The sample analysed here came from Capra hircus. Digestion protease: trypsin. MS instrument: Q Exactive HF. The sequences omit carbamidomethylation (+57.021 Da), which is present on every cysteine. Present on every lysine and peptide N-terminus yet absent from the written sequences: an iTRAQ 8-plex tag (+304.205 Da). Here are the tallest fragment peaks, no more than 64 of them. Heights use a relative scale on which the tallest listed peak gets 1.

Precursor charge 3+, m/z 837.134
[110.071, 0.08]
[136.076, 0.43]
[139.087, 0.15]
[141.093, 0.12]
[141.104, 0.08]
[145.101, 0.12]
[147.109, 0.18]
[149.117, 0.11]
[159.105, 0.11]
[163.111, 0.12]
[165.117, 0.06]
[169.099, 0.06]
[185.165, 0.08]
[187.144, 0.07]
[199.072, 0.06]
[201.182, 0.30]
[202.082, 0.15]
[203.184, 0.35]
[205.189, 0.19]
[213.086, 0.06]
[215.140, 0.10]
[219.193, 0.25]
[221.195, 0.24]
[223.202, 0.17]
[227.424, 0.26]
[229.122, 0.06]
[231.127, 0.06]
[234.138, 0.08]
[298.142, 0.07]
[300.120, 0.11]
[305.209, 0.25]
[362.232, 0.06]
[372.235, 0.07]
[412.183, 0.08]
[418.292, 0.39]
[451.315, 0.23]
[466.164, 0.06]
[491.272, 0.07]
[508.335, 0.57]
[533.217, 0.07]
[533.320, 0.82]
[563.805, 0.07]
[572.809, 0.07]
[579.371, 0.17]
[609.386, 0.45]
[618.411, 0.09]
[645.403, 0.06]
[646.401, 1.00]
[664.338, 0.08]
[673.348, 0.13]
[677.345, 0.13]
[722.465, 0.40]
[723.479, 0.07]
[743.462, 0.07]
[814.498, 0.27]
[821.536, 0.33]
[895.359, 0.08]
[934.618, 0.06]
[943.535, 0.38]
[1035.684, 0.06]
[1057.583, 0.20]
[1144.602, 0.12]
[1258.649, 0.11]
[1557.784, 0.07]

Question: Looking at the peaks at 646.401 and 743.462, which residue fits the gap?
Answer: Observed difference: 97.061. Matching residue: proline (P). Residue mass: 97.053.

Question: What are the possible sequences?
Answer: IDLPAENSNSETIVITGK (99%)

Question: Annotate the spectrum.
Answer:
202.08 → internal NS
305.21 → tag ion
412.18 → internal PAEN
418.29 → b1
451.32 → y1
508.34 → y2
533.32 → b2
609.39 → y3
618.41 → a3
646.40 → b3
722.47 → y4
743.46 → b4
814.50 → b5
821.54 → y5
934.62 → y6
943.54 → b6
1057.58 → b7
1144.60 → b8
1258.65 → b9
1557.78 → b12-H2O

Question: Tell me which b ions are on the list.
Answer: b1, b2, b3, b4, b5, b6, b7, b8 and b9.

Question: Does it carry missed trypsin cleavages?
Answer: None.